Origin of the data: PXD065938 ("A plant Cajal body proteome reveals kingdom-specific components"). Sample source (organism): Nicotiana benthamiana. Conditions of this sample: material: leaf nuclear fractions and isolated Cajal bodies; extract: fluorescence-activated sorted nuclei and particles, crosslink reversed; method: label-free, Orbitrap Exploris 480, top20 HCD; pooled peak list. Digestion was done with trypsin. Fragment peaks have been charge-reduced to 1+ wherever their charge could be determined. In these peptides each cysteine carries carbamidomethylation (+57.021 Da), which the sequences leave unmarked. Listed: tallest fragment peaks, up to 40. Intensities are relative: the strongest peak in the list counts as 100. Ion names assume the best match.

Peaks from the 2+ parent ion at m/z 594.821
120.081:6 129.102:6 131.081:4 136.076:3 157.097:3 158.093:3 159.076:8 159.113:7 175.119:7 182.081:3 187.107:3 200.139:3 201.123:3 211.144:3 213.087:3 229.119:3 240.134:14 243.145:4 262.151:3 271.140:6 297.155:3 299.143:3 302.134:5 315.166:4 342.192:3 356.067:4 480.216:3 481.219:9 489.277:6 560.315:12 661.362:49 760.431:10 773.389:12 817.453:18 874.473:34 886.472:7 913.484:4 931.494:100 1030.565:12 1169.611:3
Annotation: 175.119 (y1 +R), 262.151 (y2 +S), 489.277 (y4 +NL), 560.315 (y5 +A), 661.362 (y6 +T), 760.431 (y7 +V), 817.453 (y8 +G), 874.473 (y9 +G), 931.494 (y10 +G), 1030.565 (y11 +V), 159.076 (b2 +AS), 315.166 (b4 +VG), 158.093 (y1-NH3), 913.484 (y10-H2O), 240.134 (b3-H2O), 297.155 (b4-H2O), 131.081 (a2), 129.102 (VG-CO internal), 157.097 (VG internal), 159.113 (SV-CO internal), 187.107 (SV internal), 201.123 (VT internal), 271.140 (VGGG internal)
Candidate peptides:
1) ASVGGGVTANLSR: almost certain, 99%
Modified residues: none; Monoisotopic mass: 1187.6258 Da; Intensity explained: 80%; Stretches of unproven order: A1-S2, N10-L11